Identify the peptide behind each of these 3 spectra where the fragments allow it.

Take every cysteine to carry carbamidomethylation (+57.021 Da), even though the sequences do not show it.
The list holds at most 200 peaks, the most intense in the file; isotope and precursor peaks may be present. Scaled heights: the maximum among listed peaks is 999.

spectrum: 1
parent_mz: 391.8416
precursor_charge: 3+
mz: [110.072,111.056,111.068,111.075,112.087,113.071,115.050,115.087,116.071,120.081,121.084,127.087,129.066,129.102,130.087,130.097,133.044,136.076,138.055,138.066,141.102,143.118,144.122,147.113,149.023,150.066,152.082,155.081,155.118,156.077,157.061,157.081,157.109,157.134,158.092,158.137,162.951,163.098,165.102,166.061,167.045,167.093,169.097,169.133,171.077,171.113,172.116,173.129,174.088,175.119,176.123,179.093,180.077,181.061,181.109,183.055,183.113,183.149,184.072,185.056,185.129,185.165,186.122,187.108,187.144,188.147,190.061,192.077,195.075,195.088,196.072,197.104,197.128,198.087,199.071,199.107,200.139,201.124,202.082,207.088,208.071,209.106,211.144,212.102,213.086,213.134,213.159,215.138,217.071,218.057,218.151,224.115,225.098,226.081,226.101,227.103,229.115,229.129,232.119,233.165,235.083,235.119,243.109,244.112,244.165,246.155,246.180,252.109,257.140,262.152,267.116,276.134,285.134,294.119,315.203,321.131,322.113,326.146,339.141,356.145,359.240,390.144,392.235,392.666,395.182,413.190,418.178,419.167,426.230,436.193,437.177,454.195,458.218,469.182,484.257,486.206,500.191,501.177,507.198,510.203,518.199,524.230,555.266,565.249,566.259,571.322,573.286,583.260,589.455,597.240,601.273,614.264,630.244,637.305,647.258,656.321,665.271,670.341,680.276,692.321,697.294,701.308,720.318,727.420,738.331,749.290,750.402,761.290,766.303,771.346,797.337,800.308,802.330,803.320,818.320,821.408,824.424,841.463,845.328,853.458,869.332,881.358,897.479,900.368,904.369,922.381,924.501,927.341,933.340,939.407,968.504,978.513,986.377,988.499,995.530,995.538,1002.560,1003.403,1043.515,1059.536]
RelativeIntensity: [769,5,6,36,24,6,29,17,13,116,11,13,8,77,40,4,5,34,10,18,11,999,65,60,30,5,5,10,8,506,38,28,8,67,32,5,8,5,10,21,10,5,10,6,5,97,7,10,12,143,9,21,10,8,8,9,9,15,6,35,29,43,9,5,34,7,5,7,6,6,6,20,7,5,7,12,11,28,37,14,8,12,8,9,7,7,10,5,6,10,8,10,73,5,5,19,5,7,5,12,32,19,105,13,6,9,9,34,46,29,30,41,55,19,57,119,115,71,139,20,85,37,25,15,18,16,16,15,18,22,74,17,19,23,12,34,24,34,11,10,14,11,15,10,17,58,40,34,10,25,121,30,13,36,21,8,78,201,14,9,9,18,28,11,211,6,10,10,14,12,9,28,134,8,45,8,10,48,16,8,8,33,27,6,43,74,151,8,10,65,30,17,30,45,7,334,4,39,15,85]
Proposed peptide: GLSNHFQM[+15.9949]SH
Conf.: near certain
Precursor error: -0.3 ppm
Fragment assignments: 110.072 [imm. H] | 111.075 [imm. H M+1] | 120.081 [imm. F] | 121.084 [imm. F M+1] | 138.066 [y1-H2O] | 143.118 [a2] | 144.122 [a2 M+1] | 156.077 [y1] | 157.081 [y1 M+1] | 171.113 [b2] | 172.116 [b2 M+1] | 173.129 [internal LS-CO] | 174.088 [internal SN-CO] | 183.113 [internal LS-H2O] | 184.072 [internal SN-H2O] | 201.124 [internal LS] | 202.082 [internal SN] | 224.115 [internal NH-CO] | 225.098 [y2-H2O] | 226.101 [y2-H2O M+1] | 243.109 [y2] | 244.112 [y2 M+1] | 252.109 [internal NH] | 257.140 [internal HF-CO] | 276.134 [internal FQ] | 285.134 [internal HF] | 321.131 [internal SNH-H2O] | 326.146 [y3-CH4SO] | 339.141 [internal SNH] | 390.144 [y3] | 413.190 [internal HFQ] | 486.206 [internal SNHF] | 500.191 [y4-H2O] | 501.177 [y4-NH3] | 510.203 [internal FQM[+15.9949]S] | 518.199 [y4] | 601.273 [y5-CH4SO] | 647.258 [y5-H2O] | 656.321 [b6] | 665.271 [y5] | 738.331 [y6-CH4SO] | 802.330 [y6] | 939.407 [y8-CH4SO] | 986.377 [y8-NH3] | 1003.403 [y8]

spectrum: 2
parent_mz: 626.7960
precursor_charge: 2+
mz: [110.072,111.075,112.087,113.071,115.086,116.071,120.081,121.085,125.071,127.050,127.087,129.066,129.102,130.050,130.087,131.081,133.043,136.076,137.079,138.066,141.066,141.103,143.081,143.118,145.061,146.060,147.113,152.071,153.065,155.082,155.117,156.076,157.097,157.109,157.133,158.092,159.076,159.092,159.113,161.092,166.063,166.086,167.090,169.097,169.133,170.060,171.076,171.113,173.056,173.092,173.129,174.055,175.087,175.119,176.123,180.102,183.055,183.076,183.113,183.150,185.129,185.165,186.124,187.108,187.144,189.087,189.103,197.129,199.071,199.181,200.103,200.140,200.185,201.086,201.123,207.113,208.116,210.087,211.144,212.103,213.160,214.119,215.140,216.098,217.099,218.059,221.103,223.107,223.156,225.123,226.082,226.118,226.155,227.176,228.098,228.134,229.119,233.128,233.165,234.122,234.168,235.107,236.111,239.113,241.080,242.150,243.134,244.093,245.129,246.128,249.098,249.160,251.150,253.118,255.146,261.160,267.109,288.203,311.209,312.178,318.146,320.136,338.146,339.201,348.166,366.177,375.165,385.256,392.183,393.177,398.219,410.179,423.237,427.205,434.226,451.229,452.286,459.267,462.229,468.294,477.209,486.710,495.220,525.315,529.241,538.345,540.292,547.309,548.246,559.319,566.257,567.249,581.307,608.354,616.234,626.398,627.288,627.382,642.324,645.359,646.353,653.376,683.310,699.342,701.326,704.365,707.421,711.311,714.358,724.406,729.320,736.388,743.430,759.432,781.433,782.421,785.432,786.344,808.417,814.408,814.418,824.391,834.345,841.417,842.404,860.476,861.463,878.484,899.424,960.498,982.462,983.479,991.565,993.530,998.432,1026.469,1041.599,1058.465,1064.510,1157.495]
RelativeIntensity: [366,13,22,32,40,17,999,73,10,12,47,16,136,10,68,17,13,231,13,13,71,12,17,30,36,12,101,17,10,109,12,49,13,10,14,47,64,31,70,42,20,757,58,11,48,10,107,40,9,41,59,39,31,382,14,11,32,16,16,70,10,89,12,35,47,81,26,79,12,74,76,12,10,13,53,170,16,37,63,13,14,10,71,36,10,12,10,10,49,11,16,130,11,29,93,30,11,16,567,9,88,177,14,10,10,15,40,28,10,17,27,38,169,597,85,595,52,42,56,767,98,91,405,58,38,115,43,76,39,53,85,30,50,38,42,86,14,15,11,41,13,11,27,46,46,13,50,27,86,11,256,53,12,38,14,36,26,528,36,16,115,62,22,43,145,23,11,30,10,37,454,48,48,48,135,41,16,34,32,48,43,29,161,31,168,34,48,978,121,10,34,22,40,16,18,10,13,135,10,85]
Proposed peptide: AEHLDYLGTSF
Conf.: near certain
Precursor error: +0.2 ppm
Fragment assignments: 110.072 [imm. H] | 111.075 [imm. H M+1] | 120.081 [imm. F] | 121.085 [imm. F M+1] | 136.076 [imm. Y] | 137.079 [imm. Y M+1] | 166.086 [y1] | 167.090 [y1 M+1] | 173.092 [a2] | 183.076 [b2-H2O] | 201.086 [b2] | 235.107 [y2-H2O] | 236.111 [y2-H2O M+1] | 253.118 [y2] | 320.136 [b3-H2O] | 338.146 [b3] | 366.177 [internal HLD] | 392.183 [internal LDY] | 393.177 [y4-H2O] | 423.237 [a4] | 451.229 [b4] | 495.220 [internal EHLD] | 529.241 [internal HLDY] | 548.246 [b5-H2O] | 566.257 [b5] | 701.326 [a6] | 711.311 [b6-H2O] | 729.320 [b6] | 814.408 [a7] | 824.391 [b7-H2O] | 842.404 [b7] | 899.424 [b8] | 982.462 [b9-H2O]

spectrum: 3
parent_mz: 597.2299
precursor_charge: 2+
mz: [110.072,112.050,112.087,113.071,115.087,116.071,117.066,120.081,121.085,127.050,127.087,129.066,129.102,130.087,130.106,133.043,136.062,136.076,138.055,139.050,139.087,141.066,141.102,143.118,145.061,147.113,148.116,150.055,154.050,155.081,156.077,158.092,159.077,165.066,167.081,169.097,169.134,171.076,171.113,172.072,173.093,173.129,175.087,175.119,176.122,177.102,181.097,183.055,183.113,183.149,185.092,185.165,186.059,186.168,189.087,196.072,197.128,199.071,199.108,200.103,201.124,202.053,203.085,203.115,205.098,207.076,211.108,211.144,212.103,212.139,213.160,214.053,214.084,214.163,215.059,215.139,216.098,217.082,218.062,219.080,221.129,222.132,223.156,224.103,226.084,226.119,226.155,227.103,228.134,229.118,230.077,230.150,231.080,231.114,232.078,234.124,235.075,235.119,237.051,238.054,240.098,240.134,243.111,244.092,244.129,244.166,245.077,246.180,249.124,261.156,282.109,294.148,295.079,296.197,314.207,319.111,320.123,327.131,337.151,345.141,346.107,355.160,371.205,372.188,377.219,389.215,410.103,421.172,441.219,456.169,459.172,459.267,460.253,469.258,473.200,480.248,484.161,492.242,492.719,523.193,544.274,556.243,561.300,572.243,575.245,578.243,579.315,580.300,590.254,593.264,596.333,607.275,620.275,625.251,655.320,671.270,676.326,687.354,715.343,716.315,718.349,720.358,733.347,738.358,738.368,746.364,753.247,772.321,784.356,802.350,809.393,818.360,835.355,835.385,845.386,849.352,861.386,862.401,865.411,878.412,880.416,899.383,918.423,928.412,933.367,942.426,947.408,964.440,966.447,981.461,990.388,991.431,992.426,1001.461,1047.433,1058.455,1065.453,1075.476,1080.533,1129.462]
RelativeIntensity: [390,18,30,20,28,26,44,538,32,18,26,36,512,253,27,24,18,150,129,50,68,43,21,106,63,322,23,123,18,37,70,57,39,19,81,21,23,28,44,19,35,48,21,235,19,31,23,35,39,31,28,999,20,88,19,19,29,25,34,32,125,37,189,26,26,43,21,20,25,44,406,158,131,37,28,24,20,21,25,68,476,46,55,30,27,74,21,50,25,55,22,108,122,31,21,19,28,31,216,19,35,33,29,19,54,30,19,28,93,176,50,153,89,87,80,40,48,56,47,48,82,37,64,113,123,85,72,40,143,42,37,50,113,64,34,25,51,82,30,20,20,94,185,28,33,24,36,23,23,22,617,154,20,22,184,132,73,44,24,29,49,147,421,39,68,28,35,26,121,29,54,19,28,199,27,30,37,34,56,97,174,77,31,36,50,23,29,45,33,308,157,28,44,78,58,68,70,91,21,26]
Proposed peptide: M[+31.9898]MDIDDFM[+15.9949]K
Conf.: toss-up
Close rivals: MM[+31.9898]DIDDFM[+15.9949]K - toss-up
The fragments leave the site open.
Fragment assignments under the best match: 120.081 [imm. F] | 121.085 [imm. F M+1] | 129.102 [y1-H2O] | 130.087 [y1-NH3] | 130.106 [y1-H2O M+1] | 147.113 [y1] | 148.116 [y1 M+1] | 230.150 [y2-CH4SO] | 294.148 [y2] | 295.079 [b2] | 327.131 [y5-H2O(2+)] | 377.219 [y3-CH4SO] | 410.103 [b3] | 441.219 [y3] | 492.242 [y4-CH4SO] | 523.193 [b4] | 556.243 [y4] | 607.275 [y5-CH4SO] | 671.270 [y5] | 720.358 [y6-CH4SO] | 753.247 [b6] | 784.356 [y6] | 835.385 [y7-CH4SO] | 899.383 [y7]

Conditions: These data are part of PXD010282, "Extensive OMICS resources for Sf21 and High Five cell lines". Organisms in this study: Spodoptera frugiperda and Trichoplusia ni. Digestion protease: trypsin. Charge deconvolution was applied to those fragments whose charge was readable.